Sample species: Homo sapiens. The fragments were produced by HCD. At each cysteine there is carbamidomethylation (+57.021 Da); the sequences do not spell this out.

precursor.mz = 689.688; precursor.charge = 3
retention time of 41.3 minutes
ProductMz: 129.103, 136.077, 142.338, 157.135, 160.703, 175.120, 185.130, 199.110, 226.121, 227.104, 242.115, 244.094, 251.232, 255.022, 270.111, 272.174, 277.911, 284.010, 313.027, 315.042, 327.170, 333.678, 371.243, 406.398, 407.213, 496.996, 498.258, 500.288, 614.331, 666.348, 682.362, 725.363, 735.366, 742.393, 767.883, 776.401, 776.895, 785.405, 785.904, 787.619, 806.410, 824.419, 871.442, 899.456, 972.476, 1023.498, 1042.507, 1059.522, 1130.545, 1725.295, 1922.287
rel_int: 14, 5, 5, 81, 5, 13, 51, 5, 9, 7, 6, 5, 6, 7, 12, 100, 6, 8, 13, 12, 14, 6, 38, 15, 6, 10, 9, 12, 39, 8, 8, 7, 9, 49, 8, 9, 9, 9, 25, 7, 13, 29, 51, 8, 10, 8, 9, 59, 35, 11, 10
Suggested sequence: AISPEPQTLASTEQNEVPR, probability 99%
Mods: none | Theoretical neutral mass: 2066.0280 Da | Explained intensity: 74% | Protein: Zinc finger protein 483 (ZNF483, Q8TF39) | Protein positions: 12-30 | Organism: Homo sapiens | Residues whose order the peaks leave open: A1-I2, S3-E5, P6-T8
Interpreted peaks: 272.174 y2 | 157.135 a2 | 1059.522 y9 | 871.442 y7 | 185.130 b2 | 742.393 y6 | 614.331 y5 | 371.243 y3 | 1130.545 y10 | 824.419 b8 | 327.170 internal PQT | 806.410 b8-H2O | 175.120 y1 | 500.288 y4 | 972.476 y8 | 776.895 y14-NH3²⁺ | 498.258 b5 | 785.405 y14²⁺ | 226.121 internal PQ | 776.401 y14-H2O²⁺ | 666.348 internal PEPQTL | 227.104 internal PE | 725.363 y6-NH3 | 244.094 internal NE | 199.110 internal PE-CO